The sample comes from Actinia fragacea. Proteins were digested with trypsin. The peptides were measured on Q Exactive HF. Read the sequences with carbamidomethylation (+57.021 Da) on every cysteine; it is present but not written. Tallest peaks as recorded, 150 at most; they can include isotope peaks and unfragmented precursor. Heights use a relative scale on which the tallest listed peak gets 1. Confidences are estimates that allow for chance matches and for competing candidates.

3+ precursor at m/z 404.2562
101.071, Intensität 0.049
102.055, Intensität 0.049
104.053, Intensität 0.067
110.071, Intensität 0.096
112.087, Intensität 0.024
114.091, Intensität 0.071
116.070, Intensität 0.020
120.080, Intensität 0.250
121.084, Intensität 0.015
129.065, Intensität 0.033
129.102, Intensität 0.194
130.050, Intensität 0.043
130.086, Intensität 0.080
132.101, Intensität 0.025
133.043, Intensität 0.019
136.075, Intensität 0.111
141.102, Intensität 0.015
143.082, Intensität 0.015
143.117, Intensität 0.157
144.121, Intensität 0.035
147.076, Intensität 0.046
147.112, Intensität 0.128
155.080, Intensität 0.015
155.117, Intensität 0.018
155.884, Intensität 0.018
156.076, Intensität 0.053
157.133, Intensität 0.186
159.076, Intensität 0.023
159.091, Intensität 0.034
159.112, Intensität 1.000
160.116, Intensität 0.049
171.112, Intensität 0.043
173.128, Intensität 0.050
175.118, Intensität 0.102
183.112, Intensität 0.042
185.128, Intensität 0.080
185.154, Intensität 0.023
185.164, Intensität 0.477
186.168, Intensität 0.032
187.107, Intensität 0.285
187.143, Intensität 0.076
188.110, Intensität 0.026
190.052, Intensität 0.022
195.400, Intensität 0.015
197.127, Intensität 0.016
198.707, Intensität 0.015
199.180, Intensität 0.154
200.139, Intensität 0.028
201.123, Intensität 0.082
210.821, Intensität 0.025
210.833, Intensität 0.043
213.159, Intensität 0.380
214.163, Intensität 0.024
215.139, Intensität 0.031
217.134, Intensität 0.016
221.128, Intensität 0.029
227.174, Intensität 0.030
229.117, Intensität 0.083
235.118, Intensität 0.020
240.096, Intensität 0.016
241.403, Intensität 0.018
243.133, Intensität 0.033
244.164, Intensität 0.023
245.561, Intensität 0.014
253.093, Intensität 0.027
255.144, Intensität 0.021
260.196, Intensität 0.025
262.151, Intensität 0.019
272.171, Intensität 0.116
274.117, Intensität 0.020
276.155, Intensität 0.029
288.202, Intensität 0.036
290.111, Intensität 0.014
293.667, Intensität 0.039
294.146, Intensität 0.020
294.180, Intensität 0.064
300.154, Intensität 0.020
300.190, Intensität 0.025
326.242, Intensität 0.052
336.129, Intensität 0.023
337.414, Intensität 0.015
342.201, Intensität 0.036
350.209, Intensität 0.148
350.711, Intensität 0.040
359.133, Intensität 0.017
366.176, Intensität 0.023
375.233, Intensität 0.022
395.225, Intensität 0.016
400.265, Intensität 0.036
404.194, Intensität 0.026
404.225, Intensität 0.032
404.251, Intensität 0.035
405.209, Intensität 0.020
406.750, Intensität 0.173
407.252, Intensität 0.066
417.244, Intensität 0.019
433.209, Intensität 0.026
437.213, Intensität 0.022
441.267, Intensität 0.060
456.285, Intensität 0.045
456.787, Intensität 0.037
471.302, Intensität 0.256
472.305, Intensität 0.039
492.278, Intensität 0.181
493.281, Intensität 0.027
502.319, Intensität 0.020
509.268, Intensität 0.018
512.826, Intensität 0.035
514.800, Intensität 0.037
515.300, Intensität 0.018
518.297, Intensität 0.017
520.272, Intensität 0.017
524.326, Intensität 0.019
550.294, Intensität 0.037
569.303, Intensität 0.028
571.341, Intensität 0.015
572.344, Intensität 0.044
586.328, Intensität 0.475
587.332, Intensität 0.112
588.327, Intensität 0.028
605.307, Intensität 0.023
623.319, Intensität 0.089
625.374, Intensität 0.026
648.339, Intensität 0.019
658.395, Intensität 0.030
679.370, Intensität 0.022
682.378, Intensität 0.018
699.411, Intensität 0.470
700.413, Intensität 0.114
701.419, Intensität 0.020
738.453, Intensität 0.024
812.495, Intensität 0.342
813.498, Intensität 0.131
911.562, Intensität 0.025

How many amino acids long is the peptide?
Number of residues: 11.

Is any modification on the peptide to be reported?
Negative.

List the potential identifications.
SVLVIIDAKPR
Est. probability: 0.99

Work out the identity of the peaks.
112.087 R-NH3 immonium | 159.112 a2 | 160.116 a2 isotope | 175.118 y1 | 185.164 int(VL-CO) | 186.168 int(VL-CO) isotope | 187.107 b2 | 188.110 b2 isotope | 199.180 int(II-CO) | 200.139 int(AK) | 201.123 int(ID-CO) | 213.159 int(VL) | 214.163 int(VL) isotope | 227.174 int(II) | 229.117 int(ID) | 255.144 y2-NH3 | 272.171 y2 | 293.667 y5++ | 300.154 int(IDA) | 300.190 b3 | 326.242 int(LVI) | 342.201 int(IID) | 350.209 y6++ | 350.711 y6++ isotope | 400.265 y3 | 404.251 precursor+++ | 406.750 y7++ | 407.252 y7++ isotope | 441.267 int(VIID) | 456.285 y8++ | 456.787 y8++ isotope | 471.302 y4 | 472.305 y4 isotope | 512.826 y9++ | 569.303 y5-NH3 | 586.328 y5 | 587.332 y5 isotope | 682.378 y6-NH3 | 699.411 y6 | 700.413 y6 isotope | 701.419 y6 2nd isotope | 812.495 y7 | 813.498 y7 isotope | 911.562 y8